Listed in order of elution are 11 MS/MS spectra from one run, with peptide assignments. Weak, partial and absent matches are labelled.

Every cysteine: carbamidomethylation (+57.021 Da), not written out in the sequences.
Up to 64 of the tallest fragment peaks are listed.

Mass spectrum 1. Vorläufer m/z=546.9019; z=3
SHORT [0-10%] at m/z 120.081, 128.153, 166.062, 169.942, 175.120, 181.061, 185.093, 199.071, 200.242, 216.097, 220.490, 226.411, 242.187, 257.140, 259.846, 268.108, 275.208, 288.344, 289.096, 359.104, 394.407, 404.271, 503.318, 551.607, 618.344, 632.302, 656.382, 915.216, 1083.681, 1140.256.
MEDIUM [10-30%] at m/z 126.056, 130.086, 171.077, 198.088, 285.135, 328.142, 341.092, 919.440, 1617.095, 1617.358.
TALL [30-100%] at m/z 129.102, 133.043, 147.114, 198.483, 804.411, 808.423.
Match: ESCQTNDGEDDLKK
Confidence in the match: 0.90
Annotated peaks: 129.102 = y1-18; 130.086 = y1-17; 133.043 = Imm-C(cam); 147.114 = y1; 199.071 = b2-18; 275.208 = y2; 359.104 = b3-18; 503.318 = y4; 618.344 = y5; 804.411 = y7; 919.440 = y8

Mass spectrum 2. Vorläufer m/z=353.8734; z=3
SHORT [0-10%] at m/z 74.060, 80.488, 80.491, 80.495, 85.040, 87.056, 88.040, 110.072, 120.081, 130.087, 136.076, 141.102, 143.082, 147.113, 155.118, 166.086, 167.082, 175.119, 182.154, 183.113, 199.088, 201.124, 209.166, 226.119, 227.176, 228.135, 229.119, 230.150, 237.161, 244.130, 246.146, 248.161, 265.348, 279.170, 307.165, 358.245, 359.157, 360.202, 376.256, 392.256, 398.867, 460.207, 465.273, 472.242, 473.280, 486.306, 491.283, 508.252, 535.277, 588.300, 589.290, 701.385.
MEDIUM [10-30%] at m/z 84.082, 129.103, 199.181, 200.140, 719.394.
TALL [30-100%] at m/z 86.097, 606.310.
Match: NILLDDKTK
Confidence in the match: 0.99
Annotated peaks: 74.060 = y1^2; 84.082 = Imm-K-17; 86.097 = Imm-L/I; 87.056 = a1; 88.040 = Imm-D; 129.103 = y1-18; 130.087 = y1-17; 147.113 = y1; 199.181 = internal-IL-28; 200.140 = a2; 201.124 = internal-LD-28; 227.176 = internal-IL; 228.135 = b2; 229.119 = internal-LD; 230.150 = y2-18; 244.130 = internal-DK; 246.146 = y4^2; 248.161 = y2; 358.245 = y3-18; 359.157 = internal-DDK; 360.202 = y6^2; 376.256 = y3; 460.207 = internal-DDKT; 472.242 = internal-LDDK; 473.280 = y8^2; 491.283 = y4; 588.300 = y5-18; 606.310 = y5; 701.385 = y6-18; 719.394 = y6

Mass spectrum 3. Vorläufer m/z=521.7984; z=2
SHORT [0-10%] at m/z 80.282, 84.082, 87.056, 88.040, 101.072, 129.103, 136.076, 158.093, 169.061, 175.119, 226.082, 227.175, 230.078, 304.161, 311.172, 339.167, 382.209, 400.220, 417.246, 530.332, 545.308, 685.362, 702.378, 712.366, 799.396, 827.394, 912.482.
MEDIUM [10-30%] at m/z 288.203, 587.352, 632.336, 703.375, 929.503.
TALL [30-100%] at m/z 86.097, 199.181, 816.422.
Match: LLNDGLELR
Confidence in the match: 0.99
Annotated peaks: 86.097 = Imm-L/I; 87.056 = Imm-N; 88.040 = Imm-D; 158.093 = y1-17; 175.119 = y1; 199.181 = a2; 227.175 = b2; 230.078 = internal-ND; 288.203 = y2; 400.220 = y3-17; 417.246 = y3; 530.332 = y4; 587.352 = y5; 702.378 = y6; 799.396 = y7-17; 816.422 = y7; 912.482 = y8-17; 929.503 = y8

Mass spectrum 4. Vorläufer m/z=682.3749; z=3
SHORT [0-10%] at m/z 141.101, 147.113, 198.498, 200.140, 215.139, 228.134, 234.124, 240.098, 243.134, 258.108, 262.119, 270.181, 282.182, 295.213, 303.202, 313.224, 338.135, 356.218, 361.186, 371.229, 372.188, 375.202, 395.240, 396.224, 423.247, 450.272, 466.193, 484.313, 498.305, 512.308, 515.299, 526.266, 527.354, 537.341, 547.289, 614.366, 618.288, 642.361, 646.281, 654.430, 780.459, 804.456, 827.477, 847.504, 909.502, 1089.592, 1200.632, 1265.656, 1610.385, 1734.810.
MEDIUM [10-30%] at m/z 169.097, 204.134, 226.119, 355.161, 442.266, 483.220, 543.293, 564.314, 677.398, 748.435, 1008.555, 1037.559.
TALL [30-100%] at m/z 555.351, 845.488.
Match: AKIEIPQEQYPAINFVGK
Confidence in the match: 0.99
Annotated peaks: 141.101 = internal-PA-28; 147.113 = y1; 169.097 = internal-PA; 200.140 = b2; 204.134 = y2; 215.139 = internal-IE-28; 226.119 = internal-PQ; 228.134 = internal-IN; 234.124 = internal-NF-28; 240.098 = internal-QE-18; 243.134 = internal-IE; 258.108 = internal-QE; 262.119 = internal-NF; 282.182 = internal-PAI; 295.213 = b3-18; 303.202 = y3; 313.224 = b3; 355.161 = internal-PQE; 356.218 = internal-IEI; 361.186 = internal-NFV; 371.229 = internal-KIE; 375.202 = internal-INF; 396.224 = internal-PAIN; 423.247 = y8^2; 442.266 = b4; 450.272 = y4; 483.220 = internal-PQEQ; 484.313 = internal-KIEI; 527.354 = a5; 537.341 = b5-18; 543.293 = internal-PAINF; 547.289 = y5-17; 555.351 = b5; 564.314 = y5; 642.361 = internal-PAINFV; 646.281 = internal-PQEQY; 677.398 = y6; 748.435 = y7; 780.459 = b7; 845.488 = y8; 909.502 = b8; 1008.555 = y9; 1037.559 = b9; 1200.632 = b10; 1265.656 = y11

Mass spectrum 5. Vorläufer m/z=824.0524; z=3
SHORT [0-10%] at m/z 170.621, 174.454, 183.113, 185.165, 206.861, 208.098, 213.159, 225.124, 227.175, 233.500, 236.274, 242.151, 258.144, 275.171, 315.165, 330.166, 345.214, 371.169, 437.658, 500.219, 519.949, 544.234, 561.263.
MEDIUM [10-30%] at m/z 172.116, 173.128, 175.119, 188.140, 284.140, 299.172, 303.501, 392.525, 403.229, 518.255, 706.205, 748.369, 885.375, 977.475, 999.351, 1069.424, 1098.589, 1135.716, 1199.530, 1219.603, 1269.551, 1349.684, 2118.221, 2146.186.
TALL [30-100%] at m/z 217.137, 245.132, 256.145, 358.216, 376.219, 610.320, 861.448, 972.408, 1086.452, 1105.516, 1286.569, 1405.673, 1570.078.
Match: MLLVADGSNPWSLNSCDSFTQK
Confidence in the match: 0.90
Annotated peaks: 185.165 = internal-LV-28; 213.159 = internal-LV; 217.137 = a2; 227.175 = internal-LL; 245.132 = b2; 256.145 = internal-PW-28; 258.144 = y2-17; 275.171 = y2; 284.140 = internal-PW; 315.165 = internal-SLN; 358.216 = b3; 371.169 = internal-PWS; 376.219 = y3; 610.320 = y5; 885.375 = y7; 972.408 = y8; 1069.424 = y9-17; 1086.452 = y9; 1199.530 = y10; 1269.551 = y11-17; 1286.569 = y11
Probable second peptide in the scan: LQGELEDLMVDVER, charge 2, m/z 823.41; its peaks: 175.119 = y1; 242.151 = b2; 299.172 = b3; 403.229 = y3; 518.255 = y4; 748.369 = y6; 861.448 = y7; 1105.516 = y9

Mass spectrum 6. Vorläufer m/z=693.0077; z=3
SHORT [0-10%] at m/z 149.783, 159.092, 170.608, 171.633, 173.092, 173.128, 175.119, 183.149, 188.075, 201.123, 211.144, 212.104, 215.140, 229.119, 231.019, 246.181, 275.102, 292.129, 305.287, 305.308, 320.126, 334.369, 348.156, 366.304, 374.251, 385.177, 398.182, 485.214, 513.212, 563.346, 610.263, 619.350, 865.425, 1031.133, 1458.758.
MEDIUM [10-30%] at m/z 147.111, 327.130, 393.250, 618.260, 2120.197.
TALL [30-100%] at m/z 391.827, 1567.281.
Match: DPNWPLFSNSQNNGIFVK
Confidence in the match: 0.90
Annotated peaks: 147.111 = y1; 159.092 = Imm-W; 246.181 = y2; 327.130 = b3; 393.250 = y3; 398.182 = internal-PNW; 485.214 = a4; 513.212 = b4; 563.346 = y5; 610.263 = b5

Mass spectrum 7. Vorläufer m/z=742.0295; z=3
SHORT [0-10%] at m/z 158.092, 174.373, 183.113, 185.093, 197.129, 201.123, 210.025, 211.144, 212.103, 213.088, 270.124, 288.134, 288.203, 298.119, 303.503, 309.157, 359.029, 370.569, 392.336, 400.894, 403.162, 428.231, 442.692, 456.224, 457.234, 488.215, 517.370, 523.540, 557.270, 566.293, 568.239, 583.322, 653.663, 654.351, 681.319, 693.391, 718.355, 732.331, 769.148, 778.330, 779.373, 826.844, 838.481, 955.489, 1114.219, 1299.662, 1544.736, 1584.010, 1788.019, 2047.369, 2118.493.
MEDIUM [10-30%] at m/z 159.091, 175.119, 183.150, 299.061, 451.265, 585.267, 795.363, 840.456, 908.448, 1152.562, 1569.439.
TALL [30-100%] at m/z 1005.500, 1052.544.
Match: VTWTPPNFEFPLNDDYLR
Confidence in the match: 0.99
Annotated peaks: 158.092 = y1-17; 159.091 = Imm-W; 175.119 = y1; 183.113 = b2-18; 183.150 = internal-PL-28; 201.123 = b2; 211.144 = internal-PL; 212.103 = internal-PN; 270.124 = internal-TW-18; 288.134 = internal-TW; 288.203 = y2; 309.157 = internal-PPN; 451.265 = y3; 456.224 = internal-PPNF; 488.215 = internal-PNFE; 566.293 = y4; 585.267 = internal-PPNFE; 681.319 = y5; 732.331 = internal-PPNFEF; 778.330 = y6-17; 779.373 = b7-17; 795.363 = y6; 908.448 = y7; 1005.500 = y8; 1152.562 = y9

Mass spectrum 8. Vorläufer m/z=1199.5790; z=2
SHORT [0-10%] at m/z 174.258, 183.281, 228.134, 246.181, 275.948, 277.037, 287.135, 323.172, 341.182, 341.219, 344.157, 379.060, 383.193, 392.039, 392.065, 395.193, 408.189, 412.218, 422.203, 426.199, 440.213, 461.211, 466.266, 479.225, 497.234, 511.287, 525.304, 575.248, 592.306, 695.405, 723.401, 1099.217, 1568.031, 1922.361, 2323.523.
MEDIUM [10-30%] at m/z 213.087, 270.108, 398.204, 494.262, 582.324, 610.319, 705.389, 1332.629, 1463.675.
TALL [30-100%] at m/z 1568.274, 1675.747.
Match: IGPDGVALPDMPFSNEAYMFVK
Confidence in the match: 0.90
Annotated peaks: 213.087 = internal-PD; 228.134 = internal-GVA; 246.181 = y2; 270.108 = internal-GPD; 341.219 = internal-GVAL; 383.193 = b4; 412.218 = a5; 422.203 = b5-18; 440.213 = b5; 575.248 = internal-PFSNE; 582.324 = a7; 592.306 = b7-18; 610.319 = b7; 695.405 = a8; 705.389 = b8-18; 723.401 = b8; 1332.629 = y11; 1463.675 = y12; 1675.747 = y14

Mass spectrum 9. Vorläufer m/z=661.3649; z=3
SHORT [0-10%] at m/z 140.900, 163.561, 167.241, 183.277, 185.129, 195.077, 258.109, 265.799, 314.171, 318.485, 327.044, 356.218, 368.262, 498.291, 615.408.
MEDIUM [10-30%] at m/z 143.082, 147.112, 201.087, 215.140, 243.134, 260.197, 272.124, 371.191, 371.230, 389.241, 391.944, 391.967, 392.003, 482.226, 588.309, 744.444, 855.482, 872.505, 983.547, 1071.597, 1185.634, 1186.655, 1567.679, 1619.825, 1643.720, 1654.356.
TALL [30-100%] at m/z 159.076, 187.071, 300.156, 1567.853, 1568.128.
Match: DALAAELLNAQQELLELK
Confidence in the match: 0.99
Annotated peaks: 143.082 = internal-AA; 147.112 = y1; 159.076 = a2; 185.129 = internal-AL; 187.071 = b2; 201.087 = internal-AE; 215.140 = internal-EL-28; 243.134 = internal-EL; 258.109 = internal-QE; 260.197 = y2; 272.124 = internal-AAE; 300.156 = b3; 314.171 = internal-AEL; 356.218 = internal-ELL; 371.191 = b4; 371.230 = y3-18; 389.241 = y3; 615.408 = y5; 744.444 = y6; 855.482 = y7-17; 872.505 = y7; 983.547 = y8-17; 1071.597 = y9; 1185.634 = y10

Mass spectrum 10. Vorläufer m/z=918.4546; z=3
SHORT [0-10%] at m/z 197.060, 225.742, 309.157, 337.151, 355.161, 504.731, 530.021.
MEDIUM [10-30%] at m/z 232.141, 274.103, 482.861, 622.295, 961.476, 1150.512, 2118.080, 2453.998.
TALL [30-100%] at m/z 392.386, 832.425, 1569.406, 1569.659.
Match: SDAILGATADAVGVFEQFEPIFQDGR
Confidence in the match: 0.60
Annotated peaks: 232.141 = y2; 274.103 = b3; 622.295 = y5; 832.425 = y7; 961.476 = y8

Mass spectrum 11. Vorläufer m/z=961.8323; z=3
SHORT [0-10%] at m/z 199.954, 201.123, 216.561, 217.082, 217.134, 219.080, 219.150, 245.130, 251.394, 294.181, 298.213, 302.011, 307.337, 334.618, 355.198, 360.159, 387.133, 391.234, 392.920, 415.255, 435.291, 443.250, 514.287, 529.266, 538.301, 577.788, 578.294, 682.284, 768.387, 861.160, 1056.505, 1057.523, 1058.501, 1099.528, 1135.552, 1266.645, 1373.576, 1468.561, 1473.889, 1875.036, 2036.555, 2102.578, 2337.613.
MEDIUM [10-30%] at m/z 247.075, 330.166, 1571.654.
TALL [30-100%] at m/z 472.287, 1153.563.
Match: TDLLAGLDEFLSAATVLPPGEWDPSIR
Confidence in the match: 0.90
Annotated peaks: 201.123 = internal-LS; 217.082 = b2; 298.213 = internal-LLA; 330.166 = b3; 415.255 = a4; 443.250 = b4; 472.287 = y4; 514.287 = b5; 682.284 = internal-PPGEWD; 1056.505 = y9; 1057.523 = b10-18; 1135.552 = y10-18; 1153.563 = y10; 1266.645 = y11

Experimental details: The sample was prepared from Schistosoma mansoni. The sample: material: esophageal fragment; time: adult, 45 days after mouse infection. The sample was digested using trypsin.